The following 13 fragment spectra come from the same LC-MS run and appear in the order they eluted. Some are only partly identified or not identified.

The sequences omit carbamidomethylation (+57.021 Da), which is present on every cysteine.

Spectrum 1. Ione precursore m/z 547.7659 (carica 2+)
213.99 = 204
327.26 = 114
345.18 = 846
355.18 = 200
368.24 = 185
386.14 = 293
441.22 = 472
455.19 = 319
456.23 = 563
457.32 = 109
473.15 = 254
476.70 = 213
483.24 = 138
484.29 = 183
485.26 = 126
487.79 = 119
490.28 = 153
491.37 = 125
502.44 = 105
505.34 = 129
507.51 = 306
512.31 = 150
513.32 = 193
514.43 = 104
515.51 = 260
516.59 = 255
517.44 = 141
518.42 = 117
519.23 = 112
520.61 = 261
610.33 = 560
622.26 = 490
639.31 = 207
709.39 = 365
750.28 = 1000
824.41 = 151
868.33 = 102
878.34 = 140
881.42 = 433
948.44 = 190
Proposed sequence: [+27.9949]-GGAGDVHQPTK - probable, 85%
PTMs: formylation on the N-terminus; Bonds covered: 9 of 10
Labelled peaks: 750.28 = b_8, 345.18 = y_3, 456.23 = y_4-NH3, 610.33 = y_5, 622.26 = b_7, 441.22 = y_8^2+, 881.42 = y_8, 709.39 = y_6, 386.14 = b_5, 473.15 = y_4, 476.70 = y_9^2+, 213.99 = b_3, 355.18 = y_6^2+, 948.44 = b_10, 824.41 = y_7, 505.34 = y_10^2+, 327.26 = y_3-H2O, 457.32 = y_4-NH3 isotope

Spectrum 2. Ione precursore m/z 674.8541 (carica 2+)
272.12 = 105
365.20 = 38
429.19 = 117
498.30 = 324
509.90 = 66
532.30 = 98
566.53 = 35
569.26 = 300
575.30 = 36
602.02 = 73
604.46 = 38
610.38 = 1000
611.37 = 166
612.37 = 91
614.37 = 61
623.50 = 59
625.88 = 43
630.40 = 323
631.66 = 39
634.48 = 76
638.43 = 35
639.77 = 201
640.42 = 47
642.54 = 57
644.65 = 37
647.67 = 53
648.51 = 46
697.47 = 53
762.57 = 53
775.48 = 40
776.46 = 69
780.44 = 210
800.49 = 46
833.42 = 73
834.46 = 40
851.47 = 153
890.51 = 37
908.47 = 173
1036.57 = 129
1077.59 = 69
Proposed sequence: GAALQQT[-18.0106]QAPEPR - probable, 90%
PTMs: dehydration on T7; Bonds covered: 6 of 12
Labelled peaks: 498.30 = y_4, 569.26 = y_5 or b_6, 780.44 = y_7 or b_8, 908.47 = y_8, 851.47 = b_9, 1036.57 = y_9, 272.12 = y_2, 634.48 = b_7-H2O, 833.42 = b_9-H2O, 1077.59 = b_11, 697.47 = y_6, 890.51 = y_8-H2O, 575.30 = y_10^2+

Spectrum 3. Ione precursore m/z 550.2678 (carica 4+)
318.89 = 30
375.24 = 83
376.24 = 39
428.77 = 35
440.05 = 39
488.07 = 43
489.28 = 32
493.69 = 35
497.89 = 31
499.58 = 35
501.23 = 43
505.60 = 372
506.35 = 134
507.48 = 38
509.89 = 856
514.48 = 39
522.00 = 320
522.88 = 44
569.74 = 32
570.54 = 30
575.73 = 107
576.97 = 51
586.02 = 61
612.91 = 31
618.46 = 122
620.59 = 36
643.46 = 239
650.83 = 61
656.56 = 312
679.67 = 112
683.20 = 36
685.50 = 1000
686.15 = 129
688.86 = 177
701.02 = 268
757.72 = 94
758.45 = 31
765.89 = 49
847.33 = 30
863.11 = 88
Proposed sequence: GSSNKPLNDN[+0.9840]QWHNVMISR - uncertain, 60%; alternatively GSSNKPLNDNQ[+0.9840]WHNVMISR - outside chance, 20%; alternatively GSSNKPLNDNQWHN[+0.9840]VMISR - outside chance, 10%
The fragments leave the site open.
Labelled peaks, assuming the first: 685.50 = y_17^3+, 505.60 = y_12^3+ or b_10-H2O^2+, 522.00 = y_8^2+, 656.56 = y_16^3+, 701.02 = y_11^2+, 643.46 = y_10^2+, 618.46 = y_15^3+, 679.67 = y_17-H2O^3+ or y_17-NH3^3+, 575.73 = y_14^3+, 757.72 = y_12^2+, 863.11 = y_14^2+, 375.24 = y_3, 586.02 = y_9^2+

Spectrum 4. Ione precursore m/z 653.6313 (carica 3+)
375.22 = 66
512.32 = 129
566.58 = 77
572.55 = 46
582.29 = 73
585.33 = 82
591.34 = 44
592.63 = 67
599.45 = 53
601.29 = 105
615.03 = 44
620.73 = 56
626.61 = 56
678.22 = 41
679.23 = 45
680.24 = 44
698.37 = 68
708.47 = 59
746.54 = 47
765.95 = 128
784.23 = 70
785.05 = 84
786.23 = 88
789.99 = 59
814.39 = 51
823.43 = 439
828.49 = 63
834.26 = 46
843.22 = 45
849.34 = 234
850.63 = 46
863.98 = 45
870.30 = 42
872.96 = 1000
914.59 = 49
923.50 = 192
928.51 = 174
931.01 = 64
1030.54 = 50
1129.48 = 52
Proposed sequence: LTVDDDVAEGT[+27.9949]MVGDHTR - outside chance, 25%; alternatively LTVDDDVAEGTMVGDHT[+27.9949]R - outside chance, 10%
The fragments leave the site open.
Labelled peaks, assuming the first: 872.96 = y_16^2+, 823.43 = y_15^2+, 923.50 = y_17^2+, 765.95 = y_14^2+, 601.29 = y_11^2+, 585.33 = y_5, 708.47 = y_13^2+

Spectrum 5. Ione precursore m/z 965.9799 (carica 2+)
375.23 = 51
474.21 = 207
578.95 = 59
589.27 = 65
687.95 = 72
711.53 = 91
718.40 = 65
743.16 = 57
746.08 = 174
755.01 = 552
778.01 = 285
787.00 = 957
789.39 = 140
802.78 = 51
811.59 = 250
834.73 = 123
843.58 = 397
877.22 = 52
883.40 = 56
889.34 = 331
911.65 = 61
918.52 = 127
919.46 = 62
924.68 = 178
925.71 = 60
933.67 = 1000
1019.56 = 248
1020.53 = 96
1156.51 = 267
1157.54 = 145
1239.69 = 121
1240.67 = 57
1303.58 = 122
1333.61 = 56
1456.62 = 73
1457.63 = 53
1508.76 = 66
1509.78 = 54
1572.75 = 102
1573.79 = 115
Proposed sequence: IMLPTAM[+15.9949]HTEAEDVSLR picked at isotope +1 - secure, 99%
PTMs: oxidation on M7; Bonds covered: 12 of 16
Labelled peaks: 787.00 = y_14^2+, 843.58 = y_15^2+, 778.01 = y_14-H2O^2+, 1156.51 = y_10, 1019.56 = y_9, 474.21 = y_4, 1157.54 = y_10 isotope, 789.39 = y_7, 918.52 = y_8, 1303.58 = y_11, 1573.79 = y_14 isotope, 1572.75 = y_14, 1020.53 = y_9 isotope, 1456.62 = b_13, 687.95 = y_12^2+, 589.27 = y_5, 718.40 = y_6, 919.46 = y_8 isotope, 578.95 = y_10^2+, 883.40 = a_8, 375.23 = y_3

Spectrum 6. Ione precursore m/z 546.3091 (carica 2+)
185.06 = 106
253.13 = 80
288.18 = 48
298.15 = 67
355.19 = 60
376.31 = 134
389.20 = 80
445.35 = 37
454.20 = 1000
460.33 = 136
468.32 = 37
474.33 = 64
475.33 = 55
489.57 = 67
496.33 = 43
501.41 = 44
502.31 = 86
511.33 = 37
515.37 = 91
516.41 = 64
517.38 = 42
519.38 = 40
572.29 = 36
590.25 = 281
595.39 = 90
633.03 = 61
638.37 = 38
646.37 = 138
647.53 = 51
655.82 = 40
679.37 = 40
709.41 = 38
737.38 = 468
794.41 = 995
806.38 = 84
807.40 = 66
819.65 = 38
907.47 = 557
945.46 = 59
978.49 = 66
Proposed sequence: LAIGFS[+27.9949]TVQK - probable, 85%
PTMs: formylation on S6; Bonds covered: 6 of 9
Labelled peaks: 454.20 = y_8^2+, 794.41 = y_7, 907.47 = y_8, 737.38 = y_6, 590.25 = y_5, 185.06 = b_2, 502.31 = b_5, 298.15 = b_3, 978.49 = y_9, 474.33 = a_5, 355.19 = b_4, 945.46 = b_9, 572.29 = y_5-H2O

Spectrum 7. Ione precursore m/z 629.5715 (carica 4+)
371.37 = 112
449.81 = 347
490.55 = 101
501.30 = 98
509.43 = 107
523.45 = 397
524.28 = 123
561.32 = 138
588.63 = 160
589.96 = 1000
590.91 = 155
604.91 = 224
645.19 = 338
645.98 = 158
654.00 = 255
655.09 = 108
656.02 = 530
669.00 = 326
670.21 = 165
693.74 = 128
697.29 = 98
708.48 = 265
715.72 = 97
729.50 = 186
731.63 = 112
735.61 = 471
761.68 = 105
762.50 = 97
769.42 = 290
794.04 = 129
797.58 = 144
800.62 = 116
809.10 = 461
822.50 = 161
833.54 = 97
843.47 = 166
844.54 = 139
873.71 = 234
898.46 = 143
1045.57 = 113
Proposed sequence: RHFTQVEFYQGSVLNPHDLAR picked at isotope +1 - probable, 90%
PTMs: none; Bonds covered: 8 of 20
Labelled peaks: 589.96 = y_11^2+, 735.61 = y_13^2+, 809.10 = y_14^2+, 523.45 = b_8^2+, 449.81 = b_7^2+, 669.00 = b_10^2+, 769.42 = b_6, 708.48 = y_6, 654.00 = y_12^2+, 873.71 = y_15^2+, 604.91 = b_9^2+, 822.50 = y_7, 898.46 = b_7, 561.32 = y_10^2+, 1045.57 = b_8, 697.29 = b_11^2+

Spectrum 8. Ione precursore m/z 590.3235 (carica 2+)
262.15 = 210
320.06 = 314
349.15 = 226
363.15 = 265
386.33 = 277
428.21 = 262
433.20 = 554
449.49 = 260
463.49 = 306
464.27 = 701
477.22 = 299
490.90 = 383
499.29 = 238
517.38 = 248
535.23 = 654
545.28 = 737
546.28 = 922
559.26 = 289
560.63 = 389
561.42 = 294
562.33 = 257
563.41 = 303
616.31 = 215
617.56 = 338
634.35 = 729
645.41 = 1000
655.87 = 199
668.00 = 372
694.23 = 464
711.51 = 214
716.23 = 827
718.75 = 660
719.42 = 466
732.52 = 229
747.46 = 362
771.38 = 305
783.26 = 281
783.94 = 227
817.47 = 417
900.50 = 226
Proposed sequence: [+27.9949]-AYGLLVATTSR - probable, 90%
PTMs: formylation on the N-terminus; Bonds covered: 7 of 10
Labelled peaks: 645.41 = b_6, 546.28 = b_5, 634.35 = y_6, 464.27 = y_4, 535.23 = y_5, 433.20 = b_4, 817.47 = b_8, 747.46 = y_7, 320.06 = b_3, 363.15 = y_3, 900.50 = b_9-H2O or y_9-NH3, 616.31 = y_6-H2O, 262.15 = y_2

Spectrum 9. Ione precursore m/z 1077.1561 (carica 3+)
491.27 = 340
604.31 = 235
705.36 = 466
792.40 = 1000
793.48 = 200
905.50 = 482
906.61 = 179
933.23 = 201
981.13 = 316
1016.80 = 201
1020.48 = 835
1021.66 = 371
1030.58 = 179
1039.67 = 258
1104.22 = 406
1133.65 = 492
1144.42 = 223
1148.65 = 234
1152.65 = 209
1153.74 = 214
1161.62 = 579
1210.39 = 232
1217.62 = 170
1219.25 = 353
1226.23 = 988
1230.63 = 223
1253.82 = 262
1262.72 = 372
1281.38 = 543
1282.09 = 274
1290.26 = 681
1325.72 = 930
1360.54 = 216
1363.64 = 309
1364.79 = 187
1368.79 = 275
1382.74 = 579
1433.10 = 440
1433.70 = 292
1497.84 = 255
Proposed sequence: SFETNAQEDTM[+15.9949]ESHLETELDLSTITSAGR picked at isotope +1 - secure, 98%
PTMs: oxidation on M11; Bonds covered: 16 of 28
Labelled peaks: 792.40 = y_8, 1226.23 = y_22^2+, 1325.72 = y_24^2+, 1020.48 = y_10, 1290.26 = y_23^2+, 1382.74 = y_25^2+, 1161.62 = y_21^2+, 1133.65 = y_11, 905.50 = y_9, 705.36 = y_7, 1433.10 = y_26^2+, 1104.22 = y_20^2+, 1262.72 = y_12 or b_22^2+, 1021.66 = y_10 isotope, 1219.25 = b_21^2+, 491.27 = y_5, 1363.64 = y_13, 1039.67 = b_18-H2O^2+, 1497.84 = y_27^2+, 604.31 = y_6, 1360.54 = b_24-H2O^2+, 1152.65 = y_21-H2O^2+, 933.23 = b_16^2+, 793.48 = y_8 isotope, 1364.79 = y_13 isotope, 906.61 = y_9 isotope

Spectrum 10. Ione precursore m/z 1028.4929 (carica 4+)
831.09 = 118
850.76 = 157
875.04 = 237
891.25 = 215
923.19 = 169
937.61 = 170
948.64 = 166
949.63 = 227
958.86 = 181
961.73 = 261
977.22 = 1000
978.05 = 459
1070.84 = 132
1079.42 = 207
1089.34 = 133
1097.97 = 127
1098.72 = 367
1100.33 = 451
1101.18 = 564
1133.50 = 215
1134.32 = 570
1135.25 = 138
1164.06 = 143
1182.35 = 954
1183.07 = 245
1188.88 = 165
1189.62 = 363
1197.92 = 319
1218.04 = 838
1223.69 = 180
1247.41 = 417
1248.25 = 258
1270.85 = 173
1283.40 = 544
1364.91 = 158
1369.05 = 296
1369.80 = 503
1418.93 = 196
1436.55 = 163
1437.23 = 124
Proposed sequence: LPCSFVTHALLGSYAVQ[+0.9840]AELGDYDAEEHVGNYVSELR - uncertain, 50%; alternatively LPCSFVTHALLGSYAVQAELGDYDAEEHVGN[+0.9840]YVSELR - outside chance, 25%; alternatively LPCSFVTHALLGSYAVQAELGDYDAEEHVGNYVSELR picked at isotope +1 - outside chance, 5%
Labelled peaks, assuming the first: 977.22 = y_17^2+, 1283.40 = y_23^2+, 1247.41 = y_22^2+ or b_23^2+, 1197.92 = y_21^2+, 1133.50 = y_20^2+, 958.86 = b_18^2+, 937.61 = y_8, 948.64 = y_16^2+, 1436.55 = y_26^2+, 1364.91 = y_24^2+, 1097.97 = y_19^2+

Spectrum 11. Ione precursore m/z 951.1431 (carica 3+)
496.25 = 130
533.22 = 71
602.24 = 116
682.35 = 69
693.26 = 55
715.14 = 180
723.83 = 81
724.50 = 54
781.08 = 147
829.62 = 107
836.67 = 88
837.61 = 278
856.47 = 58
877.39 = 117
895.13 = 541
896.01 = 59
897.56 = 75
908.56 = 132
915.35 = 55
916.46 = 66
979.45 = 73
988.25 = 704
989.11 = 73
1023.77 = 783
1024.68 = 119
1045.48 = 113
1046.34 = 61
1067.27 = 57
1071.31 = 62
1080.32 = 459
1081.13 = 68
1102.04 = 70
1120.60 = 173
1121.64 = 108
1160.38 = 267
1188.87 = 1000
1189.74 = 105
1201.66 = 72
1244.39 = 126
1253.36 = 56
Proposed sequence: [+27.9949]-DGFQGCLASVDLNGRLPDLIADALHR - probable, 85%
PTMs: formylation on the N-terminus; Bonds covered: 13 of 25
Labelled peaks: 1188.87 = y_22^2+, 1023.77 = y_19^2+, 988.25 = y_18^2+, 895.13 = y_16^2+, 1080.32 = y_20^2+, 837.61 = y_15^2+, 1160.38 = y_21^2+, 1120.60 = y_10, 781.08 = y_14^2+, 908.56 = y_8, 496.25 = y_4, 877.39 = b_8, 1045.48 = b_10-H2O, 1121.64 = y_10 isotope, 723.83 = y_13^2+, 533.22 = b_5, 682.35 = y_6, 1071.31 = y_20-H2O^2+, 1046.34 = b_10-H2O isotope, 693.26 = b_6

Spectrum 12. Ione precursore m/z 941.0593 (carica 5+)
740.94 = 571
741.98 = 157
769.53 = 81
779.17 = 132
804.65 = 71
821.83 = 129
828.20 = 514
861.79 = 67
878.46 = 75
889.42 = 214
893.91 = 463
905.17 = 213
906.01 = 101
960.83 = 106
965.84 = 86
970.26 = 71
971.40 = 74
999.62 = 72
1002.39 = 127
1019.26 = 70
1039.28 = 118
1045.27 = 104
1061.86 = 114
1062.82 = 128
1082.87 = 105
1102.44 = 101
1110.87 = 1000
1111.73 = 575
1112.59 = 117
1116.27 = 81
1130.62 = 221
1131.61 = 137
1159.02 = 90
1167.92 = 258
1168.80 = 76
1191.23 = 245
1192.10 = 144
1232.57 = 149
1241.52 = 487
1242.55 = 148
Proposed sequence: EFGWRDPELPEVIQMLQHQFPSVQSNAAAYLQHLCFGDNK picked at isotope +1 - favoured, 70%; alternatively EFGWRDPELPEVIQMLQHQFPSVQSNAAAYLQHLCFGDN[+0.9840]K - outside chance, 10%
A deamidated peptide is hard to tell from a heavier isotope of the unmodified one.
Labelled peaks, assuming the first: 1110.87 = y_20^2+, 740.94 = y_20^3+, 828.20 = b_20^3+, 1241.52 = b_20^2+, 1191.23 = y_31^3+, 1130.62 = b_9, 905.17 = y_16^2+, 1131.61 = b_9 isotope, 1002.39 = y_26^3+, 1082.87 = y_28^3+, 878.46 = y_23^3+, 999.62 = b_8-H2O, 804.65 = y_14^2+

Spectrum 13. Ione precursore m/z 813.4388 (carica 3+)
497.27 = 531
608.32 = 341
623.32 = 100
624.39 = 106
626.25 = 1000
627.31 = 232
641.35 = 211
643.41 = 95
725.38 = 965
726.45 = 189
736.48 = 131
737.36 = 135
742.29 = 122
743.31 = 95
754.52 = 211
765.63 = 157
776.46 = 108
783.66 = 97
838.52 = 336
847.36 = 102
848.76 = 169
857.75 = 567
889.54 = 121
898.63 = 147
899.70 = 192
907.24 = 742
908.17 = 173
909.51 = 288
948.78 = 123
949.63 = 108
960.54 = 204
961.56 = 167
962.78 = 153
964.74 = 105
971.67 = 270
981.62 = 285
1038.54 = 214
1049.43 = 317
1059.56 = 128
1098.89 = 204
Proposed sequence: none found

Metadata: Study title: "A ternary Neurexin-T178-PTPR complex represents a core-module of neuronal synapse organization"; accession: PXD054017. The study covers Mus musculus and Rattus norvegicus. Sample conditions: material: brain membrane fraction; treatment: affinity purification with anti-NRX1-3; method: Orbitrap Elite, CID top10. Proteolytic enzyme: trypsin. Fragmentation type: CID. Low-resolution MS/MS; allow 0.5 m/z on fragment masses.